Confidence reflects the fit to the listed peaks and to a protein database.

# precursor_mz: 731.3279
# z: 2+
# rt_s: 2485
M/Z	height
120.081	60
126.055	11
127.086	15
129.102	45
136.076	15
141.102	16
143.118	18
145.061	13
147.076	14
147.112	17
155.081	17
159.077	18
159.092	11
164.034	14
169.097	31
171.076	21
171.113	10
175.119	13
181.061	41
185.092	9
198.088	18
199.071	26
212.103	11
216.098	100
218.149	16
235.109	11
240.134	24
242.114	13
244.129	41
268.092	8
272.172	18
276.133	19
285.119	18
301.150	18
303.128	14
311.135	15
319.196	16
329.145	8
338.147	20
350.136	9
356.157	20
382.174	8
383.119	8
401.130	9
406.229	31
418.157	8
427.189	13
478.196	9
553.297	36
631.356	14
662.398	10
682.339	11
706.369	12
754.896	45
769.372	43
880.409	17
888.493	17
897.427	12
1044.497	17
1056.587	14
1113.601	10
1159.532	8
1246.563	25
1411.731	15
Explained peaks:
147.112,y1
218.149,y2
319.196,y3
406.229,y4
553.297,y5
682.339,y6
769.372,y7
897.427,y8
1044.497,y9
1159.532,y10
1246.563,y11
216.098,b2
303.128,b3
418.157,b4
129.102,y1-H2O
880.409,y8-NH3
198.088,b2-H2O
199.071,b2-NH3
285.119,b3-H2O
401.130,b4-NH3
235.109,FS internal
276.133,FQ internal
350.136,SDF internal
478.196,QSDF internal
120.081,F immonium
Proposed sequence: SQSDFQSEFSTAK
Estimated probability: 99%
Mods: none
Molecular formula: C62H92N16O25
Calculated monoisotopic mass: 1460.6420 Da
Share of listed intensity explained: 48%
Precursor neutral mass: 1460.641 Da
Order not shown by the fragments: S1-Q2
Likely co-fragmented peptide: SGASAAPAAPPSNGPAPEKYVPR [z=3] - b2 145.061, y1 175.119, y2 272.172, y5 662.398, y7 888.493, y9 1056.587, y10 1113.601, y13 1411.731

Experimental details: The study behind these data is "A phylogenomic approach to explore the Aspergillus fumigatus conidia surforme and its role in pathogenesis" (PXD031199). Sample conditions: material: conidial surface peptides (trypsin shaving); medium: potato dextrose agar. For digestion, trypsin was used. Acquisition was done on Q Exactive HF.